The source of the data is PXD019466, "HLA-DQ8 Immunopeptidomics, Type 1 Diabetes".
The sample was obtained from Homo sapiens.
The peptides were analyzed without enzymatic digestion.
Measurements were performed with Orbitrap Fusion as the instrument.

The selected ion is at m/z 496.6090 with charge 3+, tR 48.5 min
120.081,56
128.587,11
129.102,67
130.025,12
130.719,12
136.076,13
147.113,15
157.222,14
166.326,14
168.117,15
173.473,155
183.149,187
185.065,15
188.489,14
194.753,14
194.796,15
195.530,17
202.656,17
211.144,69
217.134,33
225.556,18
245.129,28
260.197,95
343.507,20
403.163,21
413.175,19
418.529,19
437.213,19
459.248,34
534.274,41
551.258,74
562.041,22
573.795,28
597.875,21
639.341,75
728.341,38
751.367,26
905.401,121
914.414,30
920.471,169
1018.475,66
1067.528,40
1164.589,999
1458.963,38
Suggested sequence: IPLPSDDFKGTGIK
Estimated probability: 90%
Other possibilities: none
PTMs: none | Chemical formula: C68H110N16O21 | Mass error: +1.4 ppm | Intensity explained: 59% | From protein: Palmdelphin (PALMD, Q9NP74) | Protein's organism: Homo sapiens | Measured neutral mass: 1486.805 Da | Residues the ladder does not order: I1-P2, S5-G12
Peaks accounted for:
120.081	imm F
129.102	y1-H2O+
147.113	y1+
183.149	a2+
211.144	b2+
260.197	y2+
534.274	y10++
573.795	y11-H2O++
639.341	y12++
1067.528	y10+
1164.589	y11+